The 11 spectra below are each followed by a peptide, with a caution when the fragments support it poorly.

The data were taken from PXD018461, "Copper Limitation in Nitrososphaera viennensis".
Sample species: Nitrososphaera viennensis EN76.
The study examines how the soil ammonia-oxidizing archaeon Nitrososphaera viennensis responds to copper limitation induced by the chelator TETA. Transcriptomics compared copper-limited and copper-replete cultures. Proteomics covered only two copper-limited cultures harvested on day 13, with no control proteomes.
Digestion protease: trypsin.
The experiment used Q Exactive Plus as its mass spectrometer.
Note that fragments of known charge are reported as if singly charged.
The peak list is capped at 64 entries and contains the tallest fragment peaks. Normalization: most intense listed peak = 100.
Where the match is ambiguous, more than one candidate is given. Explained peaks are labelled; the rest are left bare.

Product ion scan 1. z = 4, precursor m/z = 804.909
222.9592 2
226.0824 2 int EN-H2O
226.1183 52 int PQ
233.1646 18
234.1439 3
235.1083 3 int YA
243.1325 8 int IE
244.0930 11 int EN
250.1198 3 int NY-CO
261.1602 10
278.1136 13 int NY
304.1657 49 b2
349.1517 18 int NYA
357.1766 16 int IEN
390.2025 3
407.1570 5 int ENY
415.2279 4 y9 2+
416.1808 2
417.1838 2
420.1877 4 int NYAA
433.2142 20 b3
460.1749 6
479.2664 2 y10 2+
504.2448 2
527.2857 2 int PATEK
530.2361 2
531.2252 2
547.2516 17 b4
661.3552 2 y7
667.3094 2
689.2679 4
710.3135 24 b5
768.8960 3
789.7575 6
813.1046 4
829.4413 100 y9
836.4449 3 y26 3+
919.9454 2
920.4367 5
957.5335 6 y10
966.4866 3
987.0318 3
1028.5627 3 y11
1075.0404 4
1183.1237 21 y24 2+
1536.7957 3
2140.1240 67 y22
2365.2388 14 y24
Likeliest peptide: (+43.01)-FIENYAAPQPATEKKEEGAAAKPAAAATEAK (prob. 0.35)

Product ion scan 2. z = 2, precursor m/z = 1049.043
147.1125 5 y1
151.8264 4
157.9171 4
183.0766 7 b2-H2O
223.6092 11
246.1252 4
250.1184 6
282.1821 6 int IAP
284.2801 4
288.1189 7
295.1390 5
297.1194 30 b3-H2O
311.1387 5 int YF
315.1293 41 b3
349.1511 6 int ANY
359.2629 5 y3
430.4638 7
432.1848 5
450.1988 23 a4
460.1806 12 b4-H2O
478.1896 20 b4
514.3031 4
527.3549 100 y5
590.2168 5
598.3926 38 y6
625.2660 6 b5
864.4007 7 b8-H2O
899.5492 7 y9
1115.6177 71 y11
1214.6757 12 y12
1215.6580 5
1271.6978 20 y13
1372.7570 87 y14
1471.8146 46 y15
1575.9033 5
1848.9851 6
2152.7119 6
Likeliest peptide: EANYFVTGVSEGMIAPALVK picked at isotope +1 (prob. 0.99)
PTMs: none | Matched intensity: 86%

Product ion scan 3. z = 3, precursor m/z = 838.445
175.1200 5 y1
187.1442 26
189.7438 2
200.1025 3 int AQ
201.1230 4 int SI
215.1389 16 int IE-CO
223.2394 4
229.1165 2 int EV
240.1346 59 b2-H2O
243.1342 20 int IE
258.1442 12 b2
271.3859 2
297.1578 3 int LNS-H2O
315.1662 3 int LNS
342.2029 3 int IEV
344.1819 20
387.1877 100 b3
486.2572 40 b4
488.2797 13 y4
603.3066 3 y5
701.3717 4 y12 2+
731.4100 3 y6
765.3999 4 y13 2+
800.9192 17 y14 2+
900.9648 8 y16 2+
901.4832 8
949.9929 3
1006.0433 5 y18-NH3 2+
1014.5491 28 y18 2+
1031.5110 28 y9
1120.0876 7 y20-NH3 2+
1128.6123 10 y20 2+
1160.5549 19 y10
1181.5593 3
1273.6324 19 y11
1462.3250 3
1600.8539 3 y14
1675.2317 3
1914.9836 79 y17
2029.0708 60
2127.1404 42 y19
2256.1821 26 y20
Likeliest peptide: (+43.01)-TIEVLNSIAQKIEGNEKDELAR (prob. 0.90)
PTMs: carbamylation on the N-terminus | Matched intensity: 82%

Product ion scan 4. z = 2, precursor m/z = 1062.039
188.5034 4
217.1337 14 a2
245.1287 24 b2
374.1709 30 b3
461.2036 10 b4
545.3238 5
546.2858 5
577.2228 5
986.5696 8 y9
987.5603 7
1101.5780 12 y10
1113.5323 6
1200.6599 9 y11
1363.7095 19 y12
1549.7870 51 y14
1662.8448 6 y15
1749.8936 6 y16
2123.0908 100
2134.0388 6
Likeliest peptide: PFESLGEYVDALERAGELK (prob. 0.90)
PTMs: none | Matched intensity: 58% | Specificity: one end was not made by the enzyme

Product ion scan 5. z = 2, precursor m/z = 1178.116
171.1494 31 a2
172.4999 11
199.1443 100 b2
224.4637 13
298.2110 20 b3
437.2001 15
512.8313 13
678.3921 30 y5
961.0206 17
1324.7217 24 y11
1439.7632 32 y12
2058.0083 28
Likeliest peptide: VVVTNSTDVDEFSALVKEVFR picked at isotope +1 (prob. 0.90)
PTMs: none | Matched intensity: 71%

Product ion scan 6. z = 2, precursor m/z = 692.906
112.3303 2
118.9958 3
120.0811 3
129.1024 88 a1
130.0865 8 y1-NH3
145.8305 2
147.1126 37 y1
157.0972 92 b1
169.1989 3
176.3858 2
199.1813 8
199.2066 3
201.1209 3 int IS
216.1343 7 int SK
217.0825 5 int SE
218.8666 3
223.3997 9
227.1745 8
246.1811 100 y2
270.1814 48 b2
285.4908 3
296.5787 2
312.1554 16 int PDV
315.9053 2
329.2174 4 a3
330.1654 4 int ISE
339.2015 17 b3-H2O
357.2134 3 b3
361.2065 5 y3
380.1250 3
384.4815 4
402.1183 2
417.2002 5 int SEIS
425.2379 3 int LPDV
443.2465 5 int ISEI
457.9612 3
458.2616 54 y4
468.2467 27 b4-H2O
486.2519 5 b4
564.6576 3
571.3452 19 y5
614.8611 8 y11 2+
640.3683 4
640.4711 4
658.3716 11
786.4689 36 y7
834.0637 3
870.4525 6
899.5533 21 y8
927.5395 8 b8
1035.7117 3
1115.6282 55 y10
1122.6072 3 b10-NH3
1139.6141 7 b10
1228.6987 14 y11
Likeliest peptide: (+43.01)-IISEISKLPDVK (prob. 0.85)
PTMs: carbamylation on the N-terminus | Matched intensity: 88%

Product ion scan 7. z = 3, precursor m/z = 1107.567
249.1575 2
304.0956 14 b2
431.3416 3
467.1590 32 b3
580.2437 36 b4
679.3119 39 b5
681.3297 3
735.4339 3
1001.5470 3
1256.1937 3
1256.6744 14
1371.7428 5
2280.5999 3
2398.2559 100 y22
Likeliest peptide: (+43.01)-MEYLVMLPGPTNVPNRVMNAMLAPVINHR (prob. 0.40)

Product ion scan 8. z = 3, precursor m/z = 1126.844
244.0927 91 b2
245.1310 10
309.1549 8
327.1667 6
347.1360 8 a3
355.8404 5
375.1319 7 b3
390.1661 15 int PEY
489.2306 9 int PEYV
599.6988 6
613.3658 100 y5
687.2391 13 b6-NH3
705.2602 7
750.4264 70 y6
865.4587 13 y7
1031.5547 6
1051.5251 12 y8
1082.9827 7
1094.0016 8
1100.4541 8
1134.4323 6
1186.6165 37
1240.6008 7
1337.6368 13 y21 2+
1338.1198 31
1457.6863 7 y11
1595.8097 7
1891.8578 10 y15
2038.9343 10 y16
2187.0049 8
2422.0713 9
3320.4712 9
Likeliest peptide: DQMTNNPEYVFFN(+0.98)GYVDQYWDHPLEVR picked at isotope +1 (prob. 0.85)
PTMs: deamidation on N13 | Matched intensity: 67%

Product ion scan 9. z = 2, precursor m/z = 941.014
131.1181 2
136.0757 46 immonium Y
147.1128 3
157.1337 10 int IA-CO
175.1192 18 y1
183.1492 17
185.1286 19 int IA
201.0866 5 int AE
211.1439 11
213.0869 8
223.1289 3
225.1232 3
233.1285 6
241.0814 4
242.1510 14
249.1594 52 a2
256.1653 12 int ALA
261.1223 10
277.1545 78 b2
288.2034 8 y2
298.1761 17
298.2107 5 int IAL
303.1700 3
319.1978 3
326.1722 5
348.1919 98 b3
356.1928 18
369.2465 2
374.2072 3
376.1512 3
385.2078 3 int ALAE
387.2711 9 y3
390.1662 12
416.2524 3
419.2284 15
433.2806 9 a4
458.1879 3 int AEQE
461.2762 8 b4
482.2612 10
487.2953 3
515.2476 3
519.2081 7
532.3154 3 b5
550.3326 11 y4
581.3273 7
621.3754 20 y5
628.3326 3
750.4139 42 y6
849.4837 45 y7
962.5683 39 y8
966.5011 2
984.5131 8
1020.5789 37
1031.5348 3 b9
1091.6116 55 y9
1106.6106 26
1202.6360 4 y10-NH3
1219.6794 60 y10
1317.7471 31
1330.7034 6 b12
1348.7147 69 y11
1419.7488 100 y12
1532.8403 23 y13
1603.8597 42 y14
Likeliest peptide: YIALAEQELVEAYVLR picked at isotope +1 (prob. 0.99)
PTMs: none | Matched intensity: 75%

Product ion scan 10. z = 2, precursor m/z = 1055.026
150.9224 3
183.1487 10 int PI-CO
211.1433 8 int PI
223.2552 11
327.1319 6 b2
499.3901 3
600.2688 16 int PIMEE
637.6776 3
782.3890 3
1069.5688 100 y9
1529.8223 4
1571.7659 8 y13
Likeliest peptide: YYPIMEEIPVMLPDELR picked at isotope +1 (prob. 0.60)

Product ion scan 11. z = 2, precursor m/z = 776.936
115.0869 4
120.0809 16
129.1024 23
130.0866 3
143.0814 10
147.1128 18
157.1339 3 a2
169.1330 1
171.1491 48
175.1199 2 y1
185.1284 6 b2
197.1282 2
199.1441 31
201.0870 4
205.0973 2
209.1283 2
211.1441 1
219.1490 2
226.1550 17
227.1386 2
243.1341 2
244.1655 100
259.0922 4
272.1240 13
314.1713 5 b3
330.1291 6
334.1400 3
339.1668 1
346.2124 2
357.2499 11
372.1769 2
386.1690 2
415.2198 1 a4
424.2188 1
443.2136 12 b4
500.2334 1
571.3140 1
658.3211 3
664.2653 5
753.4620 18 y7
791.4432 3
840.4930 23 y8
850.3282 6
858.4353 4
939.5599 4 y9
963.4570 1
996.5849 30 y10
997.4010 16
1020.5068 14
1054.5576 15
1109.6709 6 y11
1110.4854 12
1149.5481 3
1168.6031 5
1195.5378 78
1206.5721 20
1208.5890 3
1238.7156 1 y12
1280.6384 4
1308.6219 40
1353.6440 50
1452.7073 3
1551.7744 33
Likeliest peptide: IAEEIGVSPPTVLAR picked at isotope +1 (prob. 0.90)
PTMs: none | Matched intensity: 15%